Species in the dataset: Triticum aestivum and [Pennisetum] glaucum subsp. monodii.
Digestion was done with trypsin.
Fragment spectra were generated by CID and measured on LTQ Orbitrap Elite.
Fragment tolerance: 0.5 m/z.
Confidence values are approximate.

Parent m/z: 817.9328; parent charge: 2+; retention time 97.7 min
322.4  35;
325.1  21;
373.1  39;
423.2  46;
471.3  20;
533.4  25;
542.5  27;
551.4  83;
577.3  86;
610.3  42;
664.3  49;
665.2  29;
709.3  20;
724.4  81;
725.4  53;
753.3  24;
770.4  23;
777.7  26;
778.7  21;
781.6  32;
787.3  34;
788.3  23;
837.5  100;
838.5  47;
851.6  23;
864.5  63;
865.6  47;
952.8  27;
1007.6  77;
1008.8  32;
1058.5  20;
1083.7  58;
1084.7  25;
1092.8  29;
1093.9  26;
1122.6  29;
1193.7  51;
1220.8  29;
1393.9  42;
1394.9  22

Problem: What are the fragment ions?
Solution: y3+ at 373.1, y5+ at 577.3, b6-H2O+ at 610.3, y6+ at 724.4, a8+ at 770.4, y7+ at 837.5, y7+ M+1 at 838.5, y9+ at 1007.6, y9+ M+1 at 1008.8, b10+ at 1058.5, y10+ at 1122.6, y11+ at 1193.7, y13+ at 1393.9, y13+ M+1 at 1394.9

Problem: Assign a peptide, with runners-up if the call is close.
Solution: QLAEADGILFGFPTR
Reliability: very strong